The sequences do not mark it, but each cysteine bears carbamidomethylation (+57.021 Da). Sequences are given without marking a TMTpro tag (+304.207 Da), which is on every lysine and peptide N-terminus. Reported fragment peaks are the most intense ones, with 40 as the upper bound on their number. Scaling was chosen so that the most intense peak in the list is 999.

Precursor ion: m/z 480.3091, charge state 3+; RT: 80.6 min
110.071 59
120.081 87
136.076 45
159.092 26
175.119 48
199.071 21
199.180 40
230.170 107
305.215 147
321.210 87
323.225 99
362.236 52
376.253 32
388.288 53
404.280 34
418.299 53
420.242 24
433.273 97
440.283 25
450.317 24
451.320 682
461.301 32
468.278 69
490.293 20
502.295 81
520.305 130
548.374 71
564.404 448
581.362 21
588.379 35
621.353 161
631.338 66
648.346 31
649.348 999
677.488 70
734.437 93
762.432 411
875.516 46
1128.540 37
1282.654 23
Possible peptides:
1. GASEIILK, 0.65
2. GASEILLK, 0.35
Neutral mass: 1437.905 Da
Fragment matches for the first candidate: y1+ 451.32, y2+ 564.40, y3+ 677.49, b1+ 362.24, b2+ 433.27, b3+ 520.31, b4+ 649.35, b5+ 762.43, b6+ 875.52, b3-H2O+ 502.30, b4-H2O+ 631.34, a4+ 621.35, a5+ 734.44, whole tag 305.22

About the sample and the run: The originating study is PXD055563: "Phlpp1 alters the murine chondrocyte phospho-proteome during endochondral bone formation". The sample was obtained from Mus musculus. Digest: trypsin. Instrument used: Orbitrap Fusion Lumos.